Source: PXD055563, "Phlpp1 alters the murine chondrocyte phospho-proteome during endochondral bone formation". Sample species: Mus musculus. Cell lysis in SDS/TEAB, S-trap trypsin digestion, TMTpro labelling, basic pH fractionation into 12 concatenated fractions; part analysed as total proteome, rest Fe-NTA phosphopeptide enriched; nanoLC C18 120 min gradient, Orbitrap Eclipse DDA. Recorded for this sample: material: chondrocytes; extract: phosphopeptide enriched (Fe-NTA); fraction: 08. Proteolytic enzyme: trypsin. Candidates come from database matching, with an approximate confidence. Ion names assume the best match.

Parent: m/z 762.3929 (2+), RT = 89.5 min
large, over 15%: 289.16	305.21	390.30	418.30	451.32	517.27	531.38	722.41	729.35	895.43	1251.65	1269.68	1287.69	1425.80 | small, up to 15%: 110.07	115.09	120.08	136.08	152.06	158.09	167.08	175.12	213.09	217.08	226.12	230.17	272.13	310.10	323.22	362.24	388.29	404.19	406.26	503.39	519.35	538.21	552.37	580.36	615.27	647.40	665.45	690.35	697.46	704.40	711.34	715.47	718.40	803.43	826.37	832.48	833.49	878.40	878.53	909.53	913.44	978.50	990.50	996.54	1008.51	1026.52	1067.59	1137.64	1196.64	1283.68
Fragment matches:
ion	m/z
y1 +R	175.12
y2 +N	289.16
y3 +D	404.19
y4 +L	517.27
y6 +PD	729.35
b1 +[TMTpro]-I	418.30
b2 +L	531.38
y1-NH3	158.09
y2-NH3	272.13
y5-NH3	615.27
y6-H2O	711.34
y8-H3PO4	895.43
y9-H3PO4	1008.51
b4-H3PO4	697.46
b6-H3PO4	909.53
b8-H3PO4	1137.64
a1	390.30
a2	503.39
internal PD	213.09
intact tag	305.21
Rank 1: [TMTpro]-ILPS[Phospho]PDLDNR (prob. 99%)
Precursor mass error: -0.3 ppm | Bonds covered: 7 of 9 | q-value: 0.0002 | Protein's organism: Mus musculus | Observed mass: 1522.771 Da | Order taken from the database: P3-S4, P5-D6